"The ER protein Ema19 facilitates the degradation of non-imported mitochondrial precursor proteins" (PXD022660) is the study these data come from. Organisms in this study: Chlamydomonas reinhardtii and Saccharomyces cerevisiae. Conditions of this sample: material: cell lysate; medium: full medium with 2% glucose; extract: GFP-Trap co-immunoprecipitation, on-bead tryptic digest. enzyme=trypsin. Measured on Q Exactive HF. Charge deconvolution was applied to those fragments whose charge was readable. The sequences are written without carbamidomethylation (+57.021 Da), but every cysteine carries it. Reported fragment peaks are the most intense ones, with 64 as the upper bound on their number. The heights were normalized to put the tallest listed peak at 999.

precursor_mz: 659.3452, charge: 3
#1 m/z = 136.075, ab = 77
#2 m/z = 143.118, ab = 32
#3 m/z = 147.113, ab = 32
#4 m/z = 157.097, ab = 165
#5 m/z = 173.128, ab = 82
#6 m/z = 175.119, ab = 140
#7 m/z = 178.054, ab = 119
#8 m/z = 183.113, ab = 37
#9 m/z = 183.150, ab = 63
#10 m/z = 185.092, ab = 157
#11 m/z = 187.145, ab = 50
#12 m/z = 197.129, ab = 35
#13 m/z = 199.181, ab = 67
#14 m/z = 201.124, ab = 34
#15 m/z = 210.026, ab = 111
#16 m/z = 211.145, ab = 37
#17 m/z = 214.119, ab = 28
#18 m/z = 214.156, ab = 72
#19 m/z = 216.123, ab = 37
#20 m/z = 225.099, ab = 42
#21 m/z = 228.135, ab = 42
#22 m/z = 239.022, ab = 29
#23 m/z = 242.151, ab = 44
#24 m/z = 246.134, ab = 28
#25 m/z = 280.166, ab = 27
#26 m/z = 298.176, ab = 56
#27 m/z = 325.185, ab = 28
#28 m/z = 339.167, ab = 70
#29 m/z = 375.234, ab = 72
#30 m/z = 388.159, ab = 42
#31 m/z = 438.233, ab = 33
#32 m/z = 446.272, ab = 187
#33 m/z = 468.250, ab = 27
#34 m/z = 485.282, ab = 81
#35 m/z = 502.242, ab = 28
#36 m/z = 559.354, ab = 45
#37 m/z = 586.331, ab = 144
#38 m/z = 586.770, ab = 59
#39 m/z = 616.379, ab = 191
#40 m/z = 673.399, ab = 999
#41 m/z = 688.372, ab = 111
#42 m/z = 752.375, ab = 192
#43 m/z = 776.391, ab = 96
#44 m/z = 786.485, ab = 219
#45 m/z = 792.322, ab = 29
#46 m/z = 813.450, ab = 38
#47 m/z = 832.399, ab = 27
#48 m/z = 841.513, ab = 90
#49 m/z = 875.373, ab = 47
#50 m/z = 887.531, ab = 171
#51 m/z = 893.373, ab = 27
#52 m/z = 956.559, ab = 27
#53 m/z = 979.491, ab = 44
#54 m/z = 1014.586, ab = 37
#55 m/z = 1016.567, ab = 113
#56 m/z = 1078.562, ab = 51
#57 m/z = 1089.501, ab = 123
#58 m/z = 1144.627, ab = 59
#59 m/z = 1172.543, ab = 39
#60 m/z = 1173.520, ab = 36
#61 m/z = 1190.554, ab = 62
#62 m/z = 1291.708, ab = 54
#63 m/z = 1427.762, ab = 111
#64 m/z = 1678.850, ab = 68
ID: SPIYSHFQETLGGLATVR
Certainty: 0.99
Formula: C89H138N24O27
Explained intensity: 65%
Bond coverage: 13 of 17
Protein's organism: Saccharomyces cerevisiae
Precursor neutral mass: 1975.014 Da
Stretches of unproven order: S1-P2, Y4-H6, T16-V17
Identified fragments:
136.075  imm(Y)
157.097  a2+
173.128  internal-TV-CO
175.119  y1+
183.113  internal-TV-H2O
183.150  internal-PI-CO
185.092  b2+
201.124  internal-TV
211.145  internal-PI
225.099  internal-SH
228.135  internal-LGG
242.151  internal-GLA
280.166  b3-H2O+
298.176  b3+
375.234  y3+
388.159  internal-YSH
446.272  y4+
559.354  y5+
586.770  b10-H2O++
616.379  y6+
673.399  y7+
786.485  y8+
832.399  b7+
887.531  y9+
1016.567  y10+
1089.501  b9+
1144.627  y11+
1172.543  b10-H2O+
1173.520  b10-NH3+
1190.554  b10+
1291.708  y12+
1678.850  y15+